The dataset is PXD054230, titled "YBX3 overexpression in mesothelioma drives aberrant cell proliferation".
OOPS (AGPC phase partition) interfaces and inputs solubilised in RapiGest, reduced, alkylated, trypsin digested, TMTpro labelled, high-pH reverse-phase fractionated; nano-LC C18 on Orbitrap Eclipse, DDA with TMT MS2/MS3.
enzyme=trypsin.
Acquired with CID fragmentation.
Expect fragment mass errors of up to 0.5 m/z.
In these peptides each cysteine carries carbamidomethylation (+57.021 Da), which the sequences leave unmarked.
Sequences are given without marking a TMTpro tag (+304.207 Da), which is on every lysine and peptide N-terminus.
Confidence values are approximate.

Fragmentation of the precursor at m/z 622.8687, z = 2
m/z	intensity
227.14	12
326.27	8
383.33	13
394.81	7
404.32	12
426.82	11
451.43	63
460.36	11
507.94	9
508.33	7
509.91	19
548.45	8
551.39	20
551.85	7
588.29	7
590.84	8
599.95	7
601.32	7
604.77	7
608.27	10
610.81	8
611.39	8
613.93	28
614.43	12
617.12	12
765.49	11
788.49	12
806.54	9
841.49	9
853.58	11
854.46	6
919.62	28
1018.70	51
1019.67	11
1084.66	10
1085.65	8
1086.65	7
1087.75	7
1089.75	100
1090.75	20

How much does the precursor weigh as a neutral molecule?
Neutral mass: 1243.723 Da; formula: (m/z − 1.00728) × 2.

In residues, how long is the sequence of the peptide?
Length: 9 residues.

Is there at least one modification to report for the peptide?
Nope.

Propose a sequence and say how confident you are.
VFGPTIVAH
Estimated confidence: confident
Next best: none

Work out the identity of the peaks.
y2+ 227.14
y3+ 326.27
y8+ 841.49
b1+ 404.32
b2+ 551.39
b3+ 608.27
b5+ 806.54
b6+ 919.62
b7+ 1018.70
b8+ 1089.75
b5-H2O+ 788.49
precursor-H2O++ 613.93
b7+ M+1 1019.67
b8+ M+1 1090.75

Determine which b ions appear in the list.
b1, b2, b3, b5, b6, b7 and b8.

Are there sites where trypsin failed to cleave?
There are none.